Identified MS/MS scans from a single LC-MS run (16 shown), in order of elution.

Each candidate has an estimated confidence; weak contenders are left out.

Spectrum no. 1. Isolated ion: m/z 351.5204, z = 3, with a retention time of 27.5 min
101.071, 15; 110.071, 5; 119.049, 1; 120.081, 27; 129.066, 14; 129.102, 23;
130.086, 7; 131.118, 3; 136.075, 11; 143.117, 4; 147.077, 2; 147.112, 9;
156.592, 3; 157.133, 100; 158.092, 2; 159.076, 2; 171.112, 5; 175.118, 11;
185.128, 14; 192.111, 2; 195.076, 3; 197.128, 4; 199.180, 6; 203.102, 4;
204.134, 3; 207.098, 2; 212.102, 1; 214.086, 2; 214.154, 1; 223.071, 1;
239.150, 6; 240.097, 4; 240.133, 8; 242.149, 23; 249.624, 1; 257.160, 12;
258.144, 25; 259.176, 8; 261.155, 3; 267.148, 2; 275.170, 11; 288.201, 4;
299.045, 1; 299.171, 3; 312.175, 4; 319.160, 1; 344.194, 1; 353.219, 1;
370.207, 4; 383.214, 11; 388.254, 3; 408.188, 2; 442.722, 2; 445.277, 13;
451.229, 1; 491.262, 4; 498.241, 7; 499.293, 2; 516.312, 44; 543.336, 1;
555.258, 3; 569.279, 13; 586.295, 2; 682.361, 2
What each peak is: y1 +R 175.12; y2 +H 312.18; y2^2 156.59; y3 +A 383.21; y3^2 192.11; y4 +D 498.24; y4^2 249.62; y5 +A 569.28; y6 +I 682.36; y1-NH3 158.09; b2-H2O 240.10; Imm-Q 101.07; Imm-H 110.07
Top candidate: EQLIADAHR - 90%

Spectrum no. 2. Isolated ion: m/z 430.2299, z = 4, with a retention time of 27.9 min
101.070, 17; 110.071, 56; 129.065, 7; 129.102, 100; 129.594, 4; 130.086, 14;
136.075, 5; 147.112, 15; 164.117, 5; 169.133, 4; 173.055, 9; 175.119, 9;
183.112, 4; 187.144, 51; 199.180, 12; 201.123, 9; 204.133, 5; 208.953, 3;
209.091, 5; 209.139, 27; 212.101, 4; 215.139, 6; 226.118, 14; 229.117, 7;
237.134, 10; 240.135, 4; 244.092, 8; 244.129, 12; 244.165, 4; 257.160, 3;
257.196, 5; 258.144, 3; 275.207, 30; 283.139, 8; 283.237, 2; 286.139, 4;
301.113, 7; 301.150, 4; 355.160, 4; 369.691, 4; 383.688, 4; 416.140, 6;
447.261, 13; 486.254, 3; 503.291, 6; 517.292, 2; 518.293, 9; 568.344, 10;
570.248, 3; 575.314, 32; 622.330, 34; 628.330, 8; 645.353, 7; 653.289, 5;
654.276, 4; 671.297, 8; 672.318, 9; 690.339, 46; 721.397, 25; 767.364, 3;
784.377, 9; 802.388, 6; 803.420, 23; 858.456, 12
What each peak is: y1 +K 147.11; y2 +K 275.21; y5 +AGD 518.29; y6 +G 575.31; y7 +D 690.34; y8 +I 803.42; b2 +ID 229.12; b4 +KE 486.25; b7 +NTT 802.39; y1-H2O 129.10; y1-NH3 130.09; y2-H2O 257.20; y2-NH3^2 129.59; b7-H2O 784.38; a2 201.12; int(DGA) 244.09; int(IDG) 286.14; int(DGAG) 301.11; int(GDK) 301.15
Top candidate: IDKENTTIIDGAGDKK - 99%

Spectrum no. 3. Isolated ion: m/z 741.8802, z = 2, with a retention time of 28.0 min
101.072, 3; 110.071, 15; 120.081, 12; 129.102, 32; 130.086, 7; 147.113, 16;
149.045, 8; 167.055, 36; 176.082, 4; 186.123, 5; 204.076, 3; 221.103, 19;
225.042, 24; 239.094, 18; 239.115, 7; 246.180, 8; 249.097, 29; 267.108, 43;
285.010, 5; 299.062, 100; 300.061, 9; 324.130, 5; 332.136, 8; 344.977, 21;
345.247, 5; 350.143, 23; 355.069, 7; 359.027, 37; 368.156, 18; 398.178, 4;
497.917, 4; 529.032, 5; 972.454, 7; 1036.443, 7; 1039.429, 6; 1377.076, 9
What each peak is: y1 +K 147.11; y2 +V 246.18; y3 +V 345.25; b2 +EH 267.11; b3 +T 368.16; y1-H2O 129.10; y1-NH3 130.09; b2-H2O 249.10; b3-H2O 350.14; a2 239.12; Imm-H 110.07
Top candidate: EHTVTAGNNDVVVK - 90%

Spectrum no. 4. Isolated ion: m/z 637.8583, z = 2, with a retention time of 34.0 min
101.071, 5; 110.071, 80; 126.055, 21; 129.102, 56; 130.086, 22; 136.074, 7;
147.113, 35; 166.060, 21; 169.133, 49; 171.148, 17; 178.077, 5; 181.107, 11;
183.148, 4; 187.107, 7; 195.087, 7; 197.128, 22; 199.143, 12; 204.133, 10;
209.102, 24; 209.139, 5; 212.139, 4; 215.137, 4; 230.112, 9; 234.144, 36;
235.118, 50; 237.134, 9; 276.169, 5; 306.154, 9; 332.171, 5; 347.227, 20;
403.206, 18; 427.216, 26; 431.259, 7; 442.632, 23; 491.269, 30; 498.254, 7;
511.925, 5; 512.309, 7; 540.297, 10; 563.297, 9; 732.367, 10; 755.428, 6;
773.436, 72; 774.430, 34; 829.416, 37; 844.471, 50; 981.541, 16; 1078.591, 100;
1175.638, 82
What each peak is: y1 +K 147.11; y2 +S 234.14; y3 +I 347.23; y5 +TD 563.30; y7 +PI 773.44; y8 +A 844.47; y9 +H 981.54; y9^2 491.27; y10 +P 1078.59; y11 +P 1175.64; b2 +VP 197.13; y1-H2O 129.10; y1-NH3 130.09; y7-H2O 755.43; b3-H2O 276.17; a2 169.13; int(HA-CO) 181.11; int(HA) 209.10; int(IT) 215.14; int(PH) 235.12; int(PHA) 306.15; int(PPH) 332.17; int(PPHA) 403.21; int(PITD) 427.22; int(PITDI) 540.30; Imm-H 110.07
Top candidate: VPPHAPITDISK - 99%

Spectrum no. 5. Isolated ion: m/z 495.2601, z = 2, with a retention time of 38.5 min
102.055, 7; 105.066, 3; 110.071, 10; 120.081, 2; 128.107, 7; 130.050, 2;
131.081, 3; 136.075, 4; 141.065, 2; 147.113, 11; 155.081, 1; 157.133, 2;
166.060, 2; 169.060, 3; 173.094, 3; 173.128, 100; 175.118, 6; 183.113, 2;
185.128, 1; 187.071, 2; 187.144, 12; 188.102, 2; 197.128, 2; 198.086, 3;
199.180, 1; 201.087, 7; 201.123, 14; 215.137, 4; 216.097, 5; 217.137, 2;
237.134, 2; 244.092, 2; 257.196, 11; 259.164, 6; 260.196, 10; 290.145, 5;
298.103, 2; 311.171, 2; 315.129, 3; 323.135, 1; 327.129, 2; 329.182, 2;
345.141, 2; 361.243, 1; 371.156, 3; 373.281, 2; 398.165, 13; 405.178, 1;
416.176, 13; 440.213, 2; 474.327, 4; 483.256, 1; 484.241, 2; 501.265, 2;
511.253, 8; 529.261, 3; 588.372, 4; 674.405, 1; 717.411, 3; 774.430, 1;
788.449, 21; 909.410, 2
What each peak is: y1 +K 147.11; y2 +L 260.20; y3 +T 361.24; y4 +L 474.33; y6 +AE 674.41; b2 +EG 187.07; b2-H2O 169.06; b3-H2O 298.10; a1 102.06
Top candidate: EGEAELTLK - 90%

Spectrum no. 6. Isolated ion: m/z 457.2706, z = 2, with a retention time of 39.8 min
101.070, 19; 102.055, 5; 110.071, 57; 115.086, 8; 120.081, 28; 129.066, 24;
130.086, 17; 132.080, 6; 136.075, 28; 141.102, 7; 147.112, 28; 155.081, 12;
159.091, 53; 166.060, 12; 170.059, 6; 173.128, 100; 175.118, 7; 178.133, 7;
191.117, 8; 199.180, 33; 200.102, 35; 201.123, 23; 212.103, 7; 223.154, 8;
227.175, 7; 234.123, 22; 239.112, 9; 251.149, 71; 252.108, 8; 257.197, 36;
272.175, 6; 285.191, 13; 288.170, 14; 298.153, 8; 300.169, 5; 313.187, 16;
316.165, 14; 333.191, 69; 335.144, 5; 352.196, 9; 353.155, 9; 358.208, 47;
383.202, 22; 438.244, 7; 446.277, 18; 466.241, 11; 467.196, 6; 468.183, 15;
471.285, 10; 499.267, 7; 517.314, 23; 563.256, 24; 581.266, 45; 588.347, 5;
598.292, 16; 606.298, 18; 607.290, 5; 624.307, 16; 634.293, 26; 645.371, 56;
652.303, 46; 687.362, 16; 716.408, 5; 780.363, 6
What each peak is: y1 +K 147.11; y3 +PN 358.21; y6 +TDI 687.36; b2 +LL 227.18; y1-NH3 130.09; a2 199.18
Top candidate: LLTDIPNK - 90%
Further peaks fit a co-eluting peptide: LHTGGDAAGAALWK/3 at m/z 456.57, with b2 251.15; y2 333.19; b3 352.20; y3 446.28; b5 466.24; y4 517.31; b6 581.27; y5 588.35; y6 645.37; b7 652.30; y7 716.41; b9 780.36

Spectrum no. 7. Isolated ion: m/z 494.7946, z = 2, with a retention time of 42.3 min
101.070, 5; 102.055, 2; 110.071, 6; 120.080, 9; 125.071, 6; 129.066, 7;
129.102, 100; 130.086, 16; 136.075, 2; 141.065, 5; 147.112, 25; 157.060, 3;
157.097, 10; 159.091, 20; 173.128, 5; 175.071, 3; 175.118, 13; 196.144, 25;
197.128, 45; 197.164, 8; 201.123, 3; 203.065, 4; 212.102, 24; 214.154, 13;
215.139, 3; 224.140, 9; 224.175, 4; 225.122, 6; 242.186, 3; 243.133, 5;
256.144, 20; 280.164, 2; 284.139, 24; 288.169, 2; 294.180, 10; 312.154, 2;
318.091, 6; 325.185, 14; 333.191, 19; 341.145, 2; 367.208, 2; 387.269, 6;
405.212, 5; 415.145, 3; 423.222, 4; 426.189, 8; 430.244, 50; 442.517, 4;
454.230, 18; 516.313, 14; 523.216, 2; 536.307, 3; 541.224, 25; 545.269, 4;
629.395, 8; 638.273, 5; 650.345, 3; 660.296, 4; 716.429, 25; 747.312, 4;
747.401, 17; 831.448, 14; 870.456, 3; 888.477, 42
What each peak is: y1 +K 147.11; y2 +F 294.18; y3 +E 423.22; y4 +I 536.31; y5 +N 650.35; y6 +P 747.40; b2 +KL 242.19; y1-H2O 129.10; y1-NH3 130.09; y3-H2O 405.21; b2-H2O 224.18; Imm-E 102.06; Imm-F 120.08
Top candidate: KLPNIEFK - 90%

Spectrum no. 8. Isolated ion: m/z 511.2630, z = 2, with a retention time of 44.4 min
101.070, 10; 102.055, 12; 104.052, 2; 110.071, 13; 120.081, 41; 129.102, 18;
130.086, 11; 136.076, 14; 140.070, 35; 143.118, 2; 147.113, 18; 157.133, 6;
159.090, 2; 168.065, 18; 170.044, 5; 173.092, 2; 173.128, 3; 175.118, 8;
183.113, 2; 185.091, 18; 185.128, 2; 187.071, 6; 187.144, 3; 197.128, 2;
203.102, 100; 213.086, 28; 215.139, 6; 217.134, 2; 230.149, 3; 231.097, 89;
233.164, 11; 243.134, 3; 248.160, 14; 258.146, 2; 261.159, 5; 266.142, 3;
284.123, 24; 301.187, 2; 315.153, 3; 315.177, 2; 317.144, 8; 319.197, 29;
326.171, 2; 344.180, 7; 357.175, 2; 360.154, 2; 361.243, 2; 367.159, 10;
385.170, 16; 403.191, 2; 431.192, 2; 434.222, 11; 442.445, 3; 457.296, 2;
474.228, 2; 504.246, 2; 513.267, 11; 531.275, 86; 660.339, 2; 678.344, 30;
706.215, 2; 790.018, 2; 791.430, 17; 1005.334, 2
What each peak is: y1 +K 147.11; y2 +T 248.16; y3 +A 319.20; y4 +D 434.22; y5 +P 531.28; y5^2 266.14; y6 +F 678.34; y7 +L 791.43; b2 +TE 231.10; b3 +L 344.18; y1-H2O 129.10; y1-NH3 130.09; y2-H2O 230.15; y3-H2O 301.19; y5-H2O 513.27; y6-H2O 660.34; b2-H2O 213.09; b3-H2O 326.17; a2 203.10; int(AT) 173.09; int(DA) 187.07; int(EL-CO) 215.14; int(LF-CO) 233.16; int(EL) 243.13; int(LF) 261.16; int(PDA) 284.12; int(FPD) 360.15; int(PDAT) 385.17; int(FPDA) 431.19; Imm-E 102.06; Imm-F 120.08
Top candidate: TELFPDATK - 99%

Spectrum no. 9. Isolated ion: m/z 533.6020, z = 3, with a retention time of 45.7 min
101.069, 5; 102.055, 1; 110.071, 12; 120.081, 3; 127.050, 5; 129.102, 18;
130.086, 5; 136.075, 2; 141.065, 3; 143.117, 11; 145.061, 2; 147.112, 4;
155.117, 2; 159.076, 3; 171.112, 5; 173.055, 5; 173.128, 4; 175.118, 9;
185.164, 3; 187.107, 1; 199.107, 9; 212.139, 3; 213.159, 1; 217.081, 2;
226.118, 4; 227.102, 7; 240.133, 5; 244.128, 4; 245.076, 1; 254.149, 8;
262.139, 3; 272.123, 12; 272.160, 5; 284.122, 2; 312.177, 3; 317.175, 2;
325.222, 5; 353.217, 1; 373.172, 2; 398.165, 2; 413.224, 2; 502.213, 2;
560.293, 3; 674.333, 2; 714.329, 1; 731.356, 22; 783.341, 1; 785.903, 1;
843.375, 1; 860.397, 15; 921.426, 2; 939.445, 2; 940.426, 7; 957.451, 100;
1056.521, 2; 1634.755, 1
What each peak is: y1 +R 175.12; y2 +H 312.18; y3 +T 413.22; y4 +F 560.29; y5 +N 674.33; y6 +G 731.36; y7 +E 860.40; y8 +P 957.45; y9 +V 1056.52; b2 +GD 173.06; b3 +V 272.12; y6-NH3 714.33; y7-NH3 843.38; y8-H2O 939.45; y8-NH3 940.43; a2 145.06; a3 244.13; int(GT-H2O) 141.07; int(LG-CO) 143.12; int(GT) 159.08; int(LG) 171.11; int(VL-CO) 185.16; int(PE-CO) 199.11; int(VL) 213.16; int(PE) 227.10; int(LGT-H2O) 254.15; int(LGT) 272.16; int(PEG) 284.12; int(PEGN) 398.17; Imm-E 102.06; Imm-H 110.07; Imm-F 120.08
Top candidate: GDVLGTVPEGNFTHR - 99%

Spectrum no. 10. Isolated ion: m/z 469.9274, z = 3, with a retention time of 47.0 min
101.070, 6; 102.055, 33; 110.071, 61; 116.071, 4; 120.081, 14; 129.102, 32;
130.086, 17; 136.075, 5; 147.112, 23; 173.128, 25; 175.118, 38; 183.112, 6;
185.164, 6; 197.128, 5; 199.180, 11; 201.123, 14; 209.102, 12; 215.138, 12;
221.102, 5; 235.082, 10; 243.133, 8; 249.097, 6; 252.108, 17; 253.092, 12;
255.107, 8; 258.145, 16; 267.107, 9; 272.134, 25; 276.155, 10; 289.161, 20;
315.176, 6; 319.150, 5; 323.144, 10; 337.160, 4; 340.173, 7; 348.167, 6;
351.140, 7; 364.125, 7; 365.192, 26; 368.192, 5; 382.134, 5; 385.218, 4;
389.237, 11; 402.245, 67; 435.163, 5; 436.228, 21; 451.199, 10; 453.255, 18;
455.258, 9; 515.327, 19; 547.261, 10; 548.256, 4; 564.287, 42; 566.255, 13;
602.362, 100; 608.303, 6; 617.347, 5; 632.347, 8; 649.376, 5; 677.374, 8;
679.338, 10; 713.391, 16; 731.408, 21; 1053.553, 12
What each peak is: y1 +R 175.12; y2 +N 289.16; y3 +L 402.25; y4 +L 515.33; y5 +S 602.36; y6 +E 731.41; b3 +INH 365.19; b4 +A 436.23; b5 +Q 564.29; b6 +L 677.37; y2-NH3 272.13; y3-NH3 385.22; y6-H2O 713.39; b3-NH3 348.17; b5-NH3 547.26; a6 649.38; int(SL-CO) 173.13; int(SL-H2O) 183.11; int(SL) 201.12; int(HA) 209.10; int(LE-CO) 215.14; int(LE) 243.13; int(NH) 252.11; int(NHA) 323.14; int(HAQ) 337.16; Imm-Q 101.07; Imm-E 102.06; Imm-H 110.07
Top candidate: INHAQLESLLNR - 99%
Further peaks fit a co-eluting peptide: IIEHDAIEVLEK/3 at m/z 470.26, with y1 147.11; y2 276.16; y3 389.24; b5 608.30; y5 617.35; b6 679.34; y9 1053.55

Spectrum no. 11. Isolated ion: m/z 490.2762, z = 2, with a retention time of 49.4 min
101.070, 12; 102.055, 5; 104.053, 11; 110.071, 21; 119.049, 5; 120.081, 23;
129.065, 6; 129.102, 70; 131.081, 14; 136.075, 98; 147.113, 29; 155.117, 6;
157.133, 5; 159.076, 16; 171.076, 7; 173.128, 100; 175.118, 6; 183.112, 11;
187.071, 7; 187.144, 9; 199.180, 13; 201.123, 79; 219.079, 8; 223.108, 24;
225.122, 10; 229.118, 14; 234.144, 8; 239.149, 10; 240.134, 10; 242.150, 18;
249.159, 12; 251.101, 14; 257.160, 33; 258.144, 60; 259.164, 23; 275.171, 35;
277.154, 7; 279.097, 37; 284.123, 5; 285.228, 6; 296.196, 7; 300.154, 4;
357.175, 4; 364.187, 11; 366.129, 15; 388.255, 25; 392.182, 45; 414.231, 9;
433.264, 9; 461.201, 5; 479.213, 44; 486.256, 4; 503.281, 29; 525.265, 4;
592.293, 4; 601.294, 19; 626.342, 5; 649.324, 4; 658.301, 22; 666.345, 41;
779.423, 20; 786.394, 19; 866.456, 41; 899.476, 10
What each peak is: y1 +K 147.11; y2 +Q 275.17; y3 +I 388.26; y4 +D 503.28; y5 +Y 666.35; y6 +L 779.42; y7 +S 866.46; b2 +IS 201.12; b5 +LYD 592.29; y1-H2O 129.10; y2-H2O 257.16; y2-NH3 258.14; y4-NH3 486.26; y5-NH3 649.32; b2-H2O 183.11; b3-H2O 296.20; a2 173.13; int(DI) 229.12; int(IQ) 242.15; int(LY-CO) 249.16; int(YD-CO) 251.10; int(LY) 277.15; int(YD) 279.10; int(DIQ) 357.18; int(SLY) 364.19; int(LYD) 392.18; int(SLYD) 479.21; Imm-Q 101.07; Imm-Y 136.08
Top candidate: ISLYDIQK - 99%

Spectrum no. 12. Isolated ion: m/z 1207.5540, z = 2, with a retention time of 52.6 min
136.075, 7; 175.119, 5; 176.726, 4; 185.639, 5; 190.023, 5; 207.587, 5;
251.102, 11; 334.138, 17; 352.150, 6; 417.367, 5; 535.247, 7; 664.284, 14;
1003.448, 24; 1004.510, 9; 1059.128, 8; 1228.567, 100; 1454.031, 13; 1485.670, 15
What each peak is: y1 +R 175.12; y5 535.25; y6 +E 664.28; y11 1228.57; y14 +GAE 1485.67; b2 +SY 251.10; b3 +T 352.15; b3-H2O 334.14; Imm-Y 136.08
Top candidate: SYTIAYETGAEPQPLEEGSSER - 90%

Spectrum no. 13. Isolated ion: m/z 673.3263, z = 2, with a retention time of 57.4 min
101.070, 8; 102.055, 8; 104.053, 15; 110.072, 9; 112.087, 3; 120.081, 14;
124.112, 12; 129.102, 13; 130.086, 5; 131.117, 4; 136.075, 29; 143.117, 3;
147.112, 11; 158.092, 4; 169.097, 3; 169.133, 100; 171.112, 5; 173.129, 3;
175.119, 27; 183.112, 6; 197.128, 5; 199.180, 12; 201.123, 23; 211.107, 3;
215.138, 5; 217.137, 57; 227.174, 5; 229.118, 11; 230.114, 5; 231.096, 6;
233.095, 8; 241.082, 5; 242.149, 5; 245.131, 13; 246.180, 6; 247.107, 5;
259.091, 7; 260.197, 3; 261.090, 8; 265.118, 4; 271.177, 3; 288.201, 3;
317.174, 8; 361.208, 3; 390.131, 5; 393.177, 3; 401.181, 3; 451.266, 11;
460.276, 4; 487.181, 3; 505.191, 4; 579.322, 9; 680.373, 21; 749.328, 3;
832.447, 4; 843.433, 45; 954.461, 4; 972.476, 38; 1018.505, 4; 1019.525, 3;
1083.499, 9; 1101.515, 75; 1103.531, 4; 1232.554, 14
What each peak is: y1 +R 175.12; y2 +L 288.20; y3 +Y 451.27; y4 +Q 579.32; y5 +T 680.37; y6 +Y 843.43; y7 +E 972.48; y8 +E 1101.52; y9 +M 1232.55; b2 +LM 245.13; y1-NH3 158.09; y2-NH3 271.18; y7-H2O 954.46; y8-H2O 1083.50; a2 217.14; int(TQ) 230.11; int(EE-CO) 231.10; int(ME-CO) 233.10; int(EE-H2O) 241.08; int(YT-H2O) 247.11; int(EE) 259.09; int(ME) 261.09; int(YT) 265.12; int(MEE) 390.13; int(YTQ) 393.18; Imm-Q 101.07; Imm-E 102.06; Imm-M 104.05; Imm-R-NH3 112.09; Imm-Y 136.08
Top candidate: LMEEYTQYLR - 99%

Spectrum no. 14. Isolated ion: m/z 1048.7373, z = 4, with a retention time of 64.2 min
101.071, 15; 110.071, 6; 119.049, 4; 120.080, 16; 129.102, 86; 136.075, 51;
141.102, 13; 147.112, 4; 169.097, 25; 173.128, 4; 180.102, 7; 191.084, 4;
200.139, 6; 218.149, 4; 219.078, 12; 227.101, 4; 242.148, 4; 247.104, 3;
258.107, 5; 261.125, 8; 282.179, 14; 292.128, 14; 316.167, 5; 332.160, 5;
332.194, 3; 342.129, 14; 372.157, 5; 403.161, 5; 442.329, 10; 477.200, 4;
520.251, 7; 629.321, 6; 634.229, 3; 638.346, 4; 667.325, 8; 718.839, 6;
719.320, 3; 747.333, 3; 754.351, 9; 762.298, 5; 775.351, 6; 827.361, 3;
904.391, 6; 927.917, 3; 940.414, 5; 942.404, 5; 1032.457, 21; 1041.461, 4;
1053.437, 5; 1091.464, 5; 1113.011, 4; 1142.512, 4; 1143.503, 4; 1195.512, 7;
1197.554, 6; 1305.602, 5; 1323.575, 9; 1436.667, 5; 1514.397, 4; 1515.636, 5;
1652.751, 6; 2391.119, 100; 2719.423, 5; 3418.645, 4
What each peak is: y1 +K 147.11; y2 +A 218.15; y3 +N 332.19; y5 +GM 520.25; y6 +F 667.33; y7 +S 754.35; y9 +GE 940.41; y10 +T 1041.46; y11 +T 1142.51; y17 1652.75; y25 2391.12; b7 775.35; b8 +E 904.39; b9 +Q 1032.46; b10 +Y 1195.51; b11 +Q 1323.58; b12 +L 1436.67; b12^2 718.84; y1-H2O 129.10; y2-H2O 200.14; int(PA-CO) 141.10; int(PA) 169.10; int(M[Oxidation]A-CO) 191.08; int(M[Oxidation]A) 219.08; int(PE) 227.10; int(QL) 242.15; int(EQ) 258.11; int(LM[Oxidation]) 261.13; int(PAI) 282.18; int(QY) 292.13; int(AFP) 316.17; int(LM[Oxidation]A) 332.16; int(PED) 342.13; int(PEDYE) 634.23; Imm-Q 101.07; Imm-H 110.07; Imm-F 120.08; Imm-Y 136.08
Top candidate: AAKPEDYEQYQLM[Oxidation]AFPAIAGEVTHGSSAATTGESFGMNAK - 90%

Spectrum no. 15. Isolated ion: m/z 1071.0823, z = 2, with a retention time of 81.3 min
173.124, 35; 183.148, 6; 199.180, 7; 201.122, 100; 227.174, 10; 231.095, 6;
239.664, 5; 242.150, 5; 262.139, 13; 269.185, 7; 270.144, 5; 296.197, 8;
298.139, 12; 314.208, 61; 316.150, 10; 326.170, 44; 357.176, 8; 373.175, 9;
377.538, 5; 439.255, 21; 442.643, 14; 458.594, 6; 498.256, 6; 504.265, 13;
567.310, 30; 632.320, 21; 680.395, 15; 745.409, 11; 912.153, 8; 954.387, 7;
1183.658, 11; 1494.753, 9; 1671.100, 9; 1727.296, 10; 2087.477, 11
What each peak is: y2 +DK 262.14; y4 +IE 504.27; y5 +Q 632.32; y6 +I 745.41; y10 1183.66; b2 +SL 201.12; b3 +L 314.21; y3-H2O 373.18; b3-H2O 296.20; int(LL-CO) 199.18; int(LL) 227.17; int(TE) 231.10; int(IQ) 242.15; int(LSD-H2O) 298.14; int(LSD) 316.15; int(PID) 326.17; int(DIQ) 357.18; int(LPID) 439.26; int(PIDIQ) 567.31; int(PIDIQI) 680.40
Top candidate: SLLLSDVTELPIDIQIEDK - 90%

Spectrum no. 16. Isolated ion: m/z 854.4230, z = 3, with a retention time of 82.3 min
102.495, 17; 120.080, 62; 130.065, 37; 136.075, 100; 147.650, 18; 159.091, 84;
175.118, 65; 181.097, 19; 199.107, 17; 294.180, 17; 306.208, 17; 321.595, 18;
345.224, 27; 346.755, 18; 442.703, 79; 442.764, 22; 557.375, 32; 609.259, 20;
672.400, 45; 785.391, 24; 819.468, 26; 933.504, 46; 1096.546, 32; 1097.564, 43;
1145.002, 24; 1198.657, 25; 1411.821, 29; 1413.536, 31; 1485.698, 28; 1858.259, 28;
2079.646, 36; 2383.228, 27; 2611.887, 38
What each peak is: y1 +R 175.12; y3 +AV 345.22; y5 +VL 557.38; y6 +D 672.40; y7 +F 819.47; y8 +N 933.50; int(PT-H2O) 181.10; int(PT) 199.11; Imm-F 120.08; Imm-Y 136.08; Imm-W 159.09
Top candidate: WTADPTIFTETTTYNFDVLAVR - 90%

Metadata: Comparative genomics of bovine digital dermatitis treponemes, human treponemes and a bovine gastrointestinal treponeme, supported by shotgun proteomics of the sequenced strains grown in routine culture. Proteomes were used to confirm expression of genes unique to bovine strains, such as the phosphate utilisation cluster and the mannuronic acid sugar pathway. Conditions of this sample: material: cell pellet. The peptides come from proteins digested with trypsin. Instrument | Q Exactive.